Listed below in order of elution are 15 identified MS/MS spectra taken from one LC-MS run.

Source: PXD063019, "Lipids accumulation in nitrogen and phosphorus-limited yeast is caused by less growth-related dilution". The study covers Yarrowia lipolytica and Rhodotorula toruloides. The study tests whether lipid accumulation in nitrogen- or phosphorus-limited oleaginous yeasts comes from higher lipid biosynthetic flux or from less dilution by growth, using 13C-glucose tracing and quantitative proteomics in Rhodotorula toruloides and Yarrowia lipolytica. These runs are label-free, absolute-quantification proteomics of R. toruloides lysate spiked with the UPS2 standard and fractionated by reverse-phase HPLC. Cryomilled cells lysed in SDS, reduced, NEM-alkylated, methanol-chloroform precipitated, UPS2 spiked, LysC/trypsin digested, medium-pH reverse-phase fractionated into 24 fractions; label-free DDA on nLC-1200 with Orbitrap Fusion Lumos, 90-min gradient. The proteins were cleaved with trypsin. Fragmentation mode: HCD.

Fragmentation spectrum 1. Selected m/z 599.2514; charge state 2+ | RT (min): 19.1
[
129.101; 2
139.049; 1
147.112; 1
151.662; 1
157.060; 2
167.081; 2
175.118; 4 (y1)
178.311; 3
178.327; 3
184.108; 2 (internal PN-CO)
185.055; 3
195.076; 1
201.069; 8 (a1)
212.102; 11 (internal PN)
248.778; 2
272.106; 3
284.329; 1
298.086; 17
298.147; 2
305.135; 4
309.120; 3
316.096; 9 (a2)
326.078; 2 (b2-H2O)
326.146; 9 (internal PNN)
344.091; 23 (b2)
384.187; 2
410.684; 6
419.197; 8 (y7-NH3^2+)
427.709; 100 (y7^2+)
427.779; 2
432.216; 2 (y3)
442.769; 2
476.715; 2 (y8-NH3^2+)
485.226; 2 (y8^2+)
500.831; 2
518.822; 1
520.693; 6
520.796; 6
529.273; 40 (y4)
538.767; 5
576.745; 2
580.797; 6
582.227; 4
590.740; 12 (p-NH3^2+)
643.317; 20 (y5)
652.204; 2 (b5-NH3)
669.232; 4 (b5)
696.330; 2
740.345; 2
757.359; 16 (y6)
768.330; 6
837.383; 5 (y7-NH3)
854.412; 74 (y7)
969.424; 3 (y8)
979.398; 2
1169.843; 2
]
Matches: {"C[Nethylmaleimide]DPNNPQER": 0.99}
Source protein: Alpha/Beta hydrolase fold (FGENESH: predicted gene_15.184, A0A0K3CQQ8)

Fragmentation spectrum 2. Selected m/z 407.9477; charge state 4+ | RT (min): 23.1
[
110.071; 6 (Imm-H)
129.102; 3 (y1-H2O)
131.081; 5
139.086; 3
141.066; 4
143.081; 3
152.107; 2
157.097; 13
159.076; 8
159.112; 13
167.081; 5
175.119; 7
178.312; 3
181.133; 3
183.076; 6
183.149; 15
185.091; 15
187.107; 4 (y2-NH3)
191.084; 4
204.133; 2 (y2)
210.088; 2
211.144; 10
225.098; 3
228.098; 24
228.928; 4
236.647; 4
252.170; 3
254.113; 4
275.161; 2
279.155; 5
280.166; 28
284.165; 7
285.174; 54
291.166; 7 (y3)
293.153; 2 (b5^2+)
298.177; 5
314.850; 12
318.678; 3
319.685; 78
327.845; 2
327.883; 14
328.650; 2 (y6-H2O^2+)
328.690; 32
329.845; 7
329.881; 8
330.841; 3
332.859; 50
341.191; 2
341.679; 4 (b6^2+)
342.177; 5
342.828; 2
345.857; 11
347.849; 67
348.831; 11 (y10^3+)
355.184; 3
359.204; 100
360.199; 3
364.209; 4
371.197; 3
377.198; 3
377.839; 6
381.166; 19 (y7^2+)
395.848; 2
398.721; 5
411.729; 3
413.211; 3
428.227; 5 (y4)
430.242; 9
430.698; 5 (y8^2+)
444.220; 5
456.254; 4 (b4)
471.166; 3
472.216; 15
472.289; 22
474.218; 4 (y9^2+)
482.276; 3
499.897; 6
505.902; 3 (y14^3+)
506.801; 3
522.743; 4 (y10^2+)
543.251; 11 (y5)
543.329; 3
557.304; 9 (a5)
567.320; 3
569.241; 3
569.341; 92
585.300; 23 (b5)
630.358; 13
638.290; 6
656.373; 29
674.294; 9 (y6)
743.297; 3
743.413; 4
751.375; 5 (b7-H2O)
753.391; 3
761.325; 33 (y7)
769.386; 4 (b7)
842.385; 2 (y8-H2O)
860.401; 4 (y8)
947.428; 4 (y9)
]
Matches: {"LGREEPSVSMDHSGK": 0.99}

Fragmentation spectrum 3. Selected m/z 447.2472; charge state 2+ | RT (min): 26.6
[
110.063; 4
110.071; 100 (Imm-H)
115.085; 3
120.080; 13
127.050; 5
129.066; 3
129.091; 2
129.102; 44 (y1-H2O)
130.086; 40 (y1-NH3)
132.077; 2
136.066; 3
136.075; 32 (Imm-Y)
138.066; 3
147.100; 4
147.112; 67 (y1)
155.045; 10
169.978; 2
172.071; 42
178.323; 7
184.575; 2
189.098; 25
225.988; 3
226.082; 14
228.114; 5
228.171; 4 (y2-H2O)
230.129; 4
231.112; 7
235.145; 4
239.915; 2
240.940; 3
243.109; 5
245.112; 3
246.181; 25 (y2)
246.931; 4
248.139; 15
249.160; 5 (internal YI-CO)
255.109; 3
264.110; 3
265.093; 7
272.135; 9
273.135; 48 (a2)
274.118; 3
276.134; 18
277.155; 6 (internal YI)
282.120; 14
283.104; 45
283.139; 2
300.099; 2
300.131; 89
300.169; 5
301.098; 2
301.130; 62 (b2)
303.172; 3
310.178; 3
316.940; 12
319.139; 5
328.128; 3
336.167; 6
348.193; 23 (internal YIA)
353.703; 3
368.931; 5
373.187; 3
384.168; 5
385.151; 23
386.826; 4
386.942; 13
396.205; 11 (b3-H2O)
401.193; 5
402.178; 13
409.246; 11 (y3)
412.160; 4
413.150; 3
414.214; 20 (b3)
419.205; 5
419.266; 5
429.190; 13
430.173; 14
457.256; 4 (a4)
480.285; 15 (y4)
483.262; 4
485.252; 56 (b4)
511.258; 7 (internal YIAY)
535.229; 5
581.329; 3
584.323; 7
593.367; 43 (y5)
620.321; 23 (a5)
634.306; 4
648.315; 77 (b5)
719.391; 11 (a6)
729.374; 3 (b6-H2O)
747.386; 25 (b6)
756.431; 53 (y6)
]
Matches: {"HYIAYVK": 0.99}

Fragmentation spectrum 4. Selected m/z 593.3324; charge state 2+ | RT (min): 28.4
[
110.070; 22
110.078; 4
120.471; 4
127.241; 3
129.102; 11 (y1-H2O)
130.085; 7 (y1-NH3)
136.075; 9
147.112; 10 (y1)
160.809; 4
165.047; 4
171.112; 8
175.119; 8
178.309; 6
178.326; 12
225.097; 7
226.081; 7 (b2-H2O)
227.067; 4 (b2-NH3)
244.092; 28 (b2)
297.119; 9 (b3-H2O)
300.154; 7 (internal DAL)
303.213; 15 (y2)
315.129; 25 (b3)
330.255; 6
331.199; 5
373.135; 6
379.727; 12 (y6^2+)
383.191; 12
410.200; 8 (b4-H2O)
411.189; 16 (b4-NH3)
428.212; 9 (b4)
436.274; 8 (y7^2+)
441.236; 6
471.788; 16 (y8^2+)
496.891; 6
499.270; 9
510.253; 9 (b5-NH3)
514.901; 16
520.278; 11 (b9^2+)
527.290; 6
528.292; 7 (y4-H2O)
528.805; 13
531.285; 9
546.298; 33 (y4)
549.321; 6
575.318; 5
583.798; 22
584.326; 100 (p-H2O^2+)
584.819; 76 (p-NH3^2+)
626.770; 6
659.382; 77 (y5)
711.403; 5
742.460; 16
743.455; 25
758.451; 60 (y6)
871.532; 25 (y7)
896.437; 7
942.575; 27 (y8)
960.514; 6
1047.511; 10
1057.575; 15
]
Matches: {"QDALVIQDRK": 0.99}

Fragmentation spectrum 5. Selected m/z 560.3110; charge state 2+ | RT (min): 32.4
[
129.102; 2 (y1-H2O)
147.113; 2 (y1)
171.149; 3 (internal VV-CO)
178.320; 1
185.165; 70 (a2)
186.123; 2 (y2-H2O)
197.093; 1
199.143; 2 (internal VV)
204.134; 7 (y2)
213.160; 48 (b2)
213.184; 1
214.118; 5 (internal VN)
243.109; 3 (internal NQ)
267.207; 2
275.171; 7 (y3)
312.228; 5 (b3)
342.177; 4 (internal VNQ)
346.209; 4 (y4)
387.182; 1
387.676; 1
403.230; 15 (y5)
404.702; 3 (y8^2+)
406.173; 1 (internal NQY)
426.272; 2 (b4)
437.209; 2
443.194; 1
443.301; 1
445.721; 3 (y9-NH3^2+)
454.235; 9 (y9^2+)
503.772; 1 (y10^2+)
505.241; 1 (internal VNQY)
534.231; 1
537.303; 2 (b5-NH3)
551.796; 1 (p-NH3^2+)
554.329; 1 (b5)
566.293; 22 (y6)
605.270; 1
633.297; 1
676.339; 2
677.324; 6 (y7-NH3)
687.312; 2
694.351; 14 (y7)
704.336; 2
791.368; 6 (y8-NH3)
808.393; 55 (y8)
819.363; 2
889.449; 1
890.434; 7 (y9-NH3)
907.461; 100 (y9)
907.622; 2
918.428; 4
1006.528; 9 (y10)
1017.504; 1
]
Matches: {"LVVNQYGAAGK": 0.99}

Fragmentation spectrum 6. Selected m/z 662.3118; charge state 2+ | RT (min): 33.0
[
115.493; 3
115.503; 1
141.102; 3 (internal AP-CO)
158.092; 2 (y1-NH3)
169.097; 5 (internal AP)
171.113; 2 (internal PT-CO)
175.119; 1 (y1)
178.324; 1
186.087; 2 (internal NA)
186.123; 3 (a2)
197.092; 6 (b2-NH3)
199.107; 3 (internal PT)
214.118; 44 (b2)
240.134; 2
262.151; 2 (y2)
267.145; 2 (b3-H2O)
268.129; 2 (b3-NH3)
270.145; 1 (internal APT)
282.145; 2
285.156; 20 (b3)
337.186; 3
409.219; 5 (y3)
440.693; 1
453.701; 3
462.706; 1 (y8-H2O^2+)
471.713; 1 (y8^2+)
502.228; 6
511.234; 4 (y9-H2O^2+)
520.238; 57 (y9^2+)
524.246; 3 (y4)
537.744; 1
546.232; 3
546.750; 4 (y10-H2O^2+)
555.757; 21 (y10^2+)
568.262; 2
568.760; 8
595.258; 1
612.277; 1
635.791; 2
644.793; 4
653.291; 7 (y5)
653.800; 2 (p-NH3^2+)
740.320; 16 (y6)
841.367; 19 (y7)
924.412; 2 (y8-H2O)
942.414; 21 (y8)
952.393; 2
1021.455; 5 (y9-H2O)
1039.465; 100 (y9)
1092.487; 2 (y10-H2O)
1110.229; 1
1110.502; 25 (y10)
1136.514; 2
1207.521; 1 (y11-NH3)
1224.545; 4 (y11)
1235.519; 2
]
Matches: {"VNAPTTSEDFSR": 0.99}

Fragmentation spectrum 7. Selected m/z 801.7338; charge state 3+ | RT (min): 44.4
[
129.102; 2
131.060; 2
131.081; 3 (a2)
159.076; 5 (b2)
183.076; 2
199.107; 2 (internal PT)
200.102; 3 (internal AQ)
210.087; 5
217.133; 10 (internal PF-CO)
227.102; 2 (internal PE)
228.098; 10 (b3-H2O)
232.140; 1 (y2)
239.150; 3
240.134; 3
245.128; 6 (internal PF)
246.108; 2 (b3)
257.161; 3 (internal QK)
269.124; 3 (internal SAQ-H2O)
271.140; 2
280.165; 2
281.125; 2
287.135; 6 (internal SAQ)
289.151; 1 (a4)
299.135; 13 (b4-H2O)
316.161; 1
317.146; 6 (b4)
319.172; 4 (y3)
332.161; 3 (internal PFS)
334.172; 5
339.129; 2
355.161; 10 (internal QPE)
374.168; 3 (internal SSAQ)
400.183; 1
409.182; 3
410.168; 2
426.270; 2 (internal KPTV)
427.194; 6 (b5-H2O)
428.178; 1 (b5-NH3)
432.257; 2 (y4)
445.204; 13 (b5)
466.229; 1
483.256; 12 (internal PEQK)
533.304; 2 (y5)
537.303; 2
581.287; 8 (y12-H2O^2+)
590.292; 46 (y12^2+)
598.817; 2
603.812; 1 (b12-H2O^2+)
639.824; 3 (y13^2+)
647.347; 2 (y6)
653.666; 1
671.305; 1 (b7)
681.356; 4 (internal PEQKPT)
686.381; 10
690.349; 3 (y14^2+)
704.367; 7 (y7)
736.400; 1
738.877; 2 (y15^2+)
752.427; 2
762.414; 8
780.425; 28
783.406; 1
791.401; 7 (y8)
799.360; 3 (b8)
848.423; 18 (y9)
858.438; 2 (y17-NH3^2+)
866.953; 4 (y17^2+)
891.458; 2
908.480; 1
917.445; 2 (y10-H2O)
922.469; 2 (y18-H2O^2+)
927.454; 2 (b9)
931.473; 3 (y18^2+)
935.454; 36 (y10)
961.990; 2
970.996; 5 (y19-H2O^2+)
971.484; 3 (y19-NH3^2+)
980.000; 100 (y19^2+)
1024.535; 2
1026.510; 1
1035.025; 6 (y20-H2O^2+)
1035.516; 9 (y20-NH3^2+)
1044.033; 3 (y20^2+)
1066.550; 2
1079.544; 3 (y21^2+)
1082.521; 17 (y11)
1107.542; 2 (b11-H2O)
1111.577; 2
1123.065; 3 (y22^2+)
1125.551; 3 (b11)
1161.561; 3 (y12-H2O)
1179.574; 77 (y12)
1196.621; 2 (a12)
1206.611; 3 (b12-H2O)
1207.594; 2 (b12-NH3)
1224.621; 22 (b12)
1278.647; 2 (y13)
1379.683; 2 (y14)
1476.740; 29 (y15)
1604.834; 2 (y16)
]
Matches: {"ASSAQPEQKPTVPFSGSGNTLSGR": 0.99}

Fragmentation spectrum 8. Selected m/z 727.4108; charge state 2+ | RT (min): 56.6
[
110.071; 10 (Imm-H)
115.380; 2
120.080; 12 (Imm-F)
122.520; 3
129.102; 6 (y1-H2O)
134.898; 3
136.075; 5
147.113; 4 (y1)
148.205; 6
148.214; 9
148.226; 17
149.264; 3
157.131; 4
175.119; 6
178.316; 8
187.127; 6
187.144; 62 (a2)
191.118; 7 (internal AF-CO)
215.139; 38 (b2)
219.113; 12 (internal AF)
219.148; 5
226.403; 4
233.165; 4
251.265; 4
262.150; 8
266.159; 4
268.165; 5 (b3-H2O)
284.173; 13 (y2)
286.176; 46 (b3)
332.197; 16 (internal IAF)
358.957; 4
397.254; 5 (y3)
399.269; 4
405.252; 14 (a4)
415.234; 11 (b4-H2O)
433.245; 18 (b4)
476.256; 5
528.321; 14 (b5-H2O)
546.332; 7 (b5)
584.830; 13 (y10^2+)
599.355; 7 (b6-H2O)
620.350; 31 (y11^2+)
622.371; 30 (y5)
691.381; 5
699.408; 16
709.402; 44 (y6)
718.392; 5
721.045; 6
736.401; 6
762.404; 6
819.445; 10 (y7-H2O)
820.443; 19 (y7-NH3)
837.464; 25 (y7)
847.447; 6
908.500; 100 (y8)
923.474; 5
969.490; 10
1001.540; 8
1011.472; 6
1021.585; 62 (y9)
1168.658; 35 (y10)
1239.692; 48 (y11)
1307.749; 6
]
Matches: {"TIAFLAQSPQLHK": 0.99}

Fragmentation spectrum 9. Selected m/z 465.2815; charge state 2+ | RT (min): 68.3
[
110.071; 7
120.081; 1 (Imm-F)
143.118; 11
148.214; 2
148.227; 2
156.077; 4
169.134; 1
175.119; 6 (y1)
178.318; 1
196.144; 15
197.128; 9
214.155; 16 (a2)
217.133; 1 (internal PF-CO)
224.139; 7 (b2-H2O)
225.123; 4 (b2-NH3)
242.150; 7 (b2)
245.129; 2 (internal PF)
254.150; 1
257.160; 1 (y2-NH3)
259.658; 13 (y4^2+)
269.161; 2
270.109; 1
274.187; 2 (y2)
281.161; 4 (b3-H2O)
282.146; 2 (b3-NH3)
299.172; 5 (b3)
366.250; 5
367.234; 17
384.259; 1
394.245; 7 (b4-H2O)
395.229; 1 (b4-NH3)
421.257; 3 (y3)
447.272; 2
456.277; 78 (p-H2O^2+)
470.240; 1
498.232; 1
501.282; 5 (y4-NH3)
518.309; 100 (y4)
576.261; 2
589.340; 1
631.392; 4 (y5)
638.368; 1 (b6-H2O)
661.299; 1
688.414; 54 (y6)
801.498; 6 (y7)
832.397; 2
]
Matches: {"QLGIPFVR": 0.99}

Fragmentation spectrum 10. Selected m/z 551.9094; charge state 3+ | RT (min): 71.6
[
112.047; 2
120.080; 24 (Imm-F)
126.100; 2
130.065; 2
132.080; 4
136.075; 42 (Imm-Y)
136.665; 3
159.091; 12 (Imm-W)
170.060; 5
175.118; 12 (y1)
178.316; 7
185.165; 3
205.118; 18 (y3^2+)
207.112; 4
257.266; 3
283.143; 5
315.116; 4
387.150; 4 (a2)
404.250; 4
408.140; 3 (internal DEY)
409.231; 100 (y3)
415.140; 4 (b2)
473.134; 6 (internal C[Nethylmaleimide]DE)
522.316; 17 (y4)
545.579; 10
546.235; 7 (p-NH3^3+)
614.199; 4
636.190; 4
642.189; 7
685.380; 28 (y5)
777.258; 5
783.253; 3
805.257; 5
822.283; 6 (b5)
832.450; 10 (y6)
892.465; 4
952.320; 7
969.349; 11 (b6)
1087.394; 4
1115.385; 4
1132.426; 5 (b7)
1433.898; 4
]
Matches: {"WC[Nethylmaleimide]DEYFYIPHR": 0.99}

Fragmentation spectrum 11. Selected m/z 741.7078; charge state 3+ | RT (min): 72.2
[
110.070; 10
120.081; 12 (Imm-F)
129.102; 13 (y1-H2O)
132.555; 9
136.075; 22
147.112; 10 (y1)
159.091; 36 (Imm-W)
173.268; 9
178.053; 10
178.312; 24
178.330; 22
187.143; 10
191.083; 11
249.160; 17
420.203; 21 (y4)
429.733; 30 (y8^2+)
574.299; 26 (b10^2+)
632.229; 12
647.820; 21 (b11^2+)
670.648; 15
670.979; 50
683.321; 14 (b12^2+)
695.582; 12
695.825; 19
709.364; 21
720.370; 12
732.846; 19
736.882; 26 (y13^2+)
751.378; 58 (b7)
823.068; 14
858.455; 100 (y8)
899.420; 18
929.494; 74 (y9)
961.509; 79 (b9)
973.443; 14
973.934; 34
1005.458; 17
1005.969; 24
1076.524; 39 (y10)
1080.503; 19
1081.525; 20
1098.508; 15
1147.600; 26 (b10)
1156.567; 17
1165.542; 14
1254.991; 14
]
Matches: {"RSTFTGTPLWM[Oxidation]APEVITDGK": 0.90}

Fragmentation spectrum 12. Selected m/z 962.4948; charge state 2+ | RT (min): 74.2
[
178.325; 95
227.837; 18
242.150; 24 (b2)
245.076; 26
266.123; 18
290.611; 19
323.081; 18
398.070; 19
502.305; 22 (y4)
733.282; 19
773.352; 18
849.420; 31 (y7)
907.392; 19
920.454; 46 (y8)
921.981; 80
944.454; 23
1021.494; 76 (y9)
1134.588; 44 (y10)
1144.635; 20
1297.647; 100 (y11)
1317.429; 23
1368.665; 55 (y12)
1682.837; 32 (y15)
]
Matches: {"LQSNLAYLTAMSEINQK": 0.99}
Source protein: Uncharacterized protein (FGENESH: predicted gene_5.342, A0A0K3CI94)

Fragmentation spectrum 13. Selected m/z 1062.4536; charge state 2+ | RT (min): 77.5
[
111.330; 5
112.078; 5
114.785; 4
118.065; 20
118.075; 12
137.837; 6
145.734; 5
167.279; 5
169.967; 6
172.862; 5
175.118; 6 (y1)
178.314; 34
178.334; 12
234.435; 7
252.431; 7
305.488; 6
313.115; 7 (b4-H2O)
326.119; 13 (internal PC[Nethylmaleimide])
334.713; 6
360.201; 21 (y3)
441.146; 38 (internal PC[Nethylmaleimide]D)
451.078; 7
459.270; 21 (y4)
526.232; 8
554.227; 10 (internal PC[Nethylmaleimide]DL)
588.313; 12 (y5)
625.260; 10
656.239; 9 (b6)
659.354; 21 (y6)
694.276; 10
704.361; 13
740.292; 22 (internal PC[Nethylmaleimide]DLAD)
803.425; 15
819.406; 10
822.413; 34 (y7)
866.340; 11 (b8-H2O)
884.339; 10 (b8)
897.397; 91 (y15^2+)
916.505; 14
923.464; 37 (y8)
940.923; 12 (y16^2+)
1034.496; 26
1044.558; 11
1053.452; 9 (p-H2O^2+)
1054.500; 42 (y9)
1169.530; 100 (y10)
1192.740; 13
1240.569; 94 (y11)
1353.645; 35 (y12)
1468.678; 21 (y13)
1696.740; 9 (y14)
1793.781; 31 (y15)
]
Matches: {"ADGSPC[Nethylmaleimide]DLADMTYAEVNAR": 0.99}

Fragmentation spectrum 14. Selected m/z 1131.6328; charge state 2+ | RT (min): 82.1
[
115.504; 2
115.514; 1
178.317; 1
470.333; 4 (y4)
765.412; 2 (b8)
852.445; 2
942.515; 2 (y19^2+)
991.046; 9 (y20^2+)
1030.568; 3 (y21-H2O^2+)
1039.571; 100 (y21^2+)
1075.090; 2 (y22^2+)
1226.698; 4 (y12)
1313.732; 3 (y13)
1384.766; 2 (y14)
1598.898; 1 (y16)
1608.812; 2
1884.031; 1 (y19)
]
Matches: {"LAPPPSTTLASPSAATDLTPLLK": 0.90}

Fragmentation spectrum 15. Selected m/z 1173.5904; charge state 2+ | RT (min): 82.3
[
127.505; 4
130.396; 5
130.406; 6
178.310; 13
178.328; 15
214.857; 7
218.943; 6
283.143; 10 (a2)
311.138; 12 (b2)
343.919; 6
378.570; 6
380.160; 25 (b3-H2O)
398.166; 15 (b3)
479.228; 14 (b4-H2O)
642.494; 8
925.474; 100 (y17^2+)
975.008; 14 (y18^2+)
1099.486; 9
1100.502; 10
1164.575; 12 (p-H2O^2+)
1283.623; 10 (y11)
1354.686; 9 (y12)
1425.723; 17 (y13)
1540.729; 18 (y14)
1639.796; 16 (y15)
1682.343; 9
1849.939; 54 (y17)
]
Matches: {"FYSVPIVDAAGQEFSVEGFRK": 0.90}
Source protein: Acyltransferase ChoActase/COT/CPT (FGENESH: predicted gene_10.16, A0A0K3CK59)